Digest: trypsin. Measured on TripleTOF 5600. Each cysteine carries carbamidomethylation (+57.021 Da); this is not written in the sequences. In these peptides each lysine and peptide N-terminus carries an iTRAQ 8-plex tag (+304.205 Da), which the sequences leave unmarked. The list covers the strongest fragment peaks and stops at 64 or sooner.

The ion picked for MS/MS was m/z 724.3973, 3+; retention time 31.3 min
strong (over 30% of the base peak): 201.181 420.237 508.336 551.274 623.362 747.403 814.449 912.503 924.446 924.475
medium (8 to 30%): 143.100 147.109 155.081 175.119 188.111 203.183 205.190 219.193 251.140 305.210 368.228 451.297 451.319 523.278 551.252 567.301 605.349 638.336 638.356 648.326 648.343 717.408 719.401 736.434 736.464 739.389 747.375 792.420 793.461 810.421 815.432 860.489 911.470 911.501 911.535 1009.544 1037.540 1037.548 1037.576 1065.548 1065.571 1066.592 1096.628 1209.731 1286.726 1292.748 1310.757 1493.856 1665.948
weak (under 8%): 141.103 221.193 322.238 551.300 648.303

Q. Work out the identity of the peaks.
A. 305.21 = cleaved tag | 368.23 = y(4)++ | 420.24 = b(1) | 451.32 = y(1) | 508.34 = y(2) | 567.30 = b(2) | 605.35 = y(3)-NH3 | 638.34 = b(3) | 739.39 = b(4) | 792.42 = b(5)-H2O | 810.42 = b(5) | 924.48 = b(6) | 1037.55 = b(7)

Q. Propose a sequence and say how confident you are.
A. DFATANLIGATGLNGK
Probability correct: 0.90
Close rivals: none found

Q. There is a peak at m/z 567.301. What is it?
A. The m/z 567.301 peak is b(2), meaning the first 2 residues (DF), charge 1+.